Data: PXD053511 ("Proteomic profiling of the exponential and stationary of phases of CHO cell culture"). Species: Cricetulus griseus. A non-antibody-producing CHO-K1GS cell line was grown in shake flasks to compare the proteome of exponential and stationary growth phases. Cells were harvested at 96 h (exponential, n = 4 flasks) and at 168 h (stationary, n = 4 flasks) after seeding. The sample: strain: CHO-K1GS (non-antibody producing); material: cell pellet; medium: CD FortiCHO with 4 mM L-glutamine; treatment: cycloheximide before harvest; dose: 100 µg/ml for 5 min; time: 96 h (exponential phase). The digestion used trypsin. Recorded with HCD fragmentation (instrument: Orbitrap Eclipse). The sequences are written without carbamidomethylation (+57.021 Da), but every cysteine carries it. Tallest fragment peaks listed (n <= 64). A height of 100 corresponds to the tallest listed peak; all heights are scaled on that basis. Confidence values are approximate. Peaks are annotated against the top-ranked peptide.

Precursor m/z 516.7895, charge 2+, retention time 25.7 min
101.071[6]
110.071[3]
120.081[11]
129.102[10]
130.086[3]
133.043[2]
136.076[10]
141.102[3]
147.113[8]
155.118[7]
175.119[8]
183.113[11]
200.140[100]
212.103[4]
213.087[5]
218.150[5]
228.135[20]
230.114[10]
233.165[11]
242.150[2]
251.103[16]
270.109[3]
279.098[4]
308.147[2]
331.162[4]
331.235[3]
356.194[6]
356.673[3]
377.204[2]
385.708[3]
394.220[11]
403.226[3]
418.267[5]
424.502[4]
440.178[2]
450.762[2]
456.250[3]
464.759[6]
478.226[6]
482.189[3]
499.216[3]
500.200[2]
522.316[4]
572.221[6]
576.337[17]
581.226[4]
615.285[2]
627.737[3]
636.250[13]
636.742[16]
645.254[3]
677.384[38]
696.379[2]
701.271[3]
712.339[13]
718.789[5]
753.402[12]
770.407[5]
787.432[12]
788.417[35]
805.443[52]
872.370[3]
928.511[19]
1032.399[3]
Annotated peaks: 147.11 -> y1 +K; 218.15 -> y2 +A; 331.24 -> y3 +L; 418.27 -> y4 +S; 576.34 -> y6 +GT; 677.38 -> y7 +T; 805.44 -> y8 +Q; 403.23 -> y8(2+); 228.14 -> b2 +NI; 356.19 -> b3 +Q; 129.10 -> y1-H2O; 130.09 -> y1-NH3; 787.43 -> y8-H2O; 788.42 -> y8-NH3; 394.22 -> y8-H2O(2+); 450.76 -> y9-H2O(2+); 200.14 -> a2; 212.10 -> int(QT-H2O); 230.11 -> int(QT); 242.15 -> int(IQ); 101.07 -> imm Q
Best candidate: NIQTGTSLAK
Confidence: 0.99
Precursor mass error: +3.2 ppm
Explained intensity: 58%
Cleavages seen: 7 of 9
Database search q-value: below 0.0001
Order taken from the database: N1-I2, G5-T6
Looks chimeric with: LFQECCPHSTDR, charge 3, m/z 517.22; its peaks: 175.12 -> y1; 478.23 -> y4; 615.29 -> y5; 712.34 -> y6; 872.37 -> y7; 1032.40 -> y8